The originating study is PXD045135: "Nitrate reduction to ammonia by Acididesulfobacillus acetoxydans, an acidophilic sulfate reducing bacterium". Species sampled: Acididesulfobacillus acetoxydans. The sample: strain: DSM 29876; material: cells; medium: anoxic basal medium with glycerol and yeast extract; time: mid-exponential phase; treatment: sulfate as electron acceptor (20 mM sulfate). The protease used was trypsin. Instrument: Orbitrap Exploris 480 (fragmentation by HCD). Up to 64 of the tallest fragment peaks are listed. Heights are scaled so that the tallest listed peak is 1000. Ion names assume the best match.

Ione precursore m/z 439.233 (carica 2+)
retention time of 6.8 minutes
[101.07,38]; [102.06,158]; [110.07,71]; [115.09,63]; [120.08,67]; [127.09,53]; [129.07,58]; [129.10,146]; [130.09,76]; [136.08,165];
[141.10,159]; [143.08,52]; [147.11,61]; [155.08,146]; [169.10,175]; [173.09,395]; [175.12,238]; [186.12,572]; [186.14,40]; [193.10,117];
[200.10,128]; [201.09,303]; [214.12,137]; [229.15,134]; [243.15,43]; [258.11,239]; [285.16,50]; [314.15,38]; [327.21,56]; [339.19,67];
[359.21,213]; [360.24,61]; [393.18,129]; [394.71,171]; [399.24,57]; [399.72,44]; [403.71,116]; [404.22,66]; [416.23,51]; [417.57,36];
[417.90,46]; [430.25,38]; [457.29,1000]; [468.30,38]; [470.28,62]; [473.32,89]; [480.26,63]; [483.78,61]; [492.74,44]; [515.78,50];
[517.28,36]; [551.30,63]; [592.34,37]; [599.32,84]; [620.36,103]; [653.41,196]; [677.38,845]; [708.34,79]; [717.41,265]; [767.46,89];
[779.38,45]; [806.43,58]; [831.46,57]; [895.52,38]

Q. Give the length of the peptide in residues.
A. The peptide is 8 residues long.

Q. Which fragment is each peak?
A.
  175.12 y1
  360.24 y3
  457.29 y4
  229.15 y4(2+)
  620.36 y5
  677.38 y6
  339.19 y6(2+)
  806.43 y7
  403.71 y7(2+)
  201.09 b2
  258.11 b3
  394.71 y7-H2O(2+)
  173.09 a2
  127.09 internal-PG-CO
  155.08 internal-PG
  186.12 internal-GK
  102.06 immonium E
  136.08 immonium Y

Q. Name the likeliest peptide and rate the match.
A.
- AEGYPGKR (99%)

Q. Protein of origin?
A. Serine hydroxymethyltransferase (glyA, A0A8S0W6D0), residues 56 to 63.